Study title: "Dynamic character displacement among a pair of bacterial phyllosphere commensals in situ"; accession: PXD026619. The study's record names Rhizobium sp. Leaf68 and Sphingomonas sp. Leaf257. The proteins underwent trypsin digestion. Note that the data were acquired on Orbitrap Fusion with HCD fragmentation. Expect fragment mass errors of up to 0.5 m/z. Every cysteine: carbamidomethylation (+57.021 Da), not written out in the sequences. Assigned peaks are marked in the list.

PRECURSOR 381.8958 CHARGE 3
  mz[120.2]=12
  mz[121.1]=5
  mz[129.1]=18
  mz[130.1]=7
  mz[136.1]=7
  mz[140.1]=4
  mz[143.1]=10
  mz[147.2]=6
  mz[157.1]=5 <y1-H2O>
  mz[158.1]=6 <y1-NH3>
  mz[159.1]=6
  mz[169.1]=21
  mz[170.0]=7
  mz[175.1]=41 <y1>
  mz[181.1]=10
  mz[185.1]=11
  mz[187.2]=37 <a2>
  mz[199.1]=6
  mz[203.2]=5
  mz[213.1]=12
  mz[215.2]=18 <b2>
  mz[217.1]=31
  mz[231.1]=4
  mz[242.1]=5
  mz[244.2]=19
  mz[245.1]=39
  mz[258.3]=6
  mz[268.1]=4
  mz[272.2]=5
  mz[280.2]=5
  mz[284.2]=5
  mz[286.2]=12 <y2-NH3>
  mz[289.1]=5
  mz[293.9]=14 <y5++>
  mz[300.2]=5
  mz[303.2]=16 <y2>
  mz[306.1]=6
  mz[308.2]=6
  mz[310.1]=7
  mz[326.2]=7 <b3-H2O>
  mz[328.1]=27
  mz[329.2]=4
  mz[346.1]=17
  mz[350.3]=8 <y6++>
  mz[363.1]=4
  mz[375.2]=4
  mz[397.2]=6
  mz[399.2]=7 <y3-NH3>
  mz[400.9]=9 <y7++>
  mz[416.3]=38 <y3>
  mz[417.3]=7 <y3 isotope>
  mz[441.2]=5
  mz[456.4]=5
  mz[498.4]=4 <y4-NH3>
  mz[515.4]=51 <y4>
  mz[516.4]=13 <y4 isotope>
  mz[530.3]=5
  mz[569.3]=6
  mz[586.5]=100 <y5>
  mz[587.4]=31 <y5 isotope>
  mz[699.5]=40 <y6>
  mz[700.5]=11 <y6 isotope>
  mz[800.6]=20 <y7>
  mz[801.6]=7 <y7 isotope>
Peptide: VDETLAVIKR
Match confidence: 0.99
Mods: none | Formula: C50H90N14O16 | Precursor mass error: -0.3 ppm | Matched intensity: 57% | Precursor neutral mass: 1142.666 Da | Stretches of unproven order: V1-D2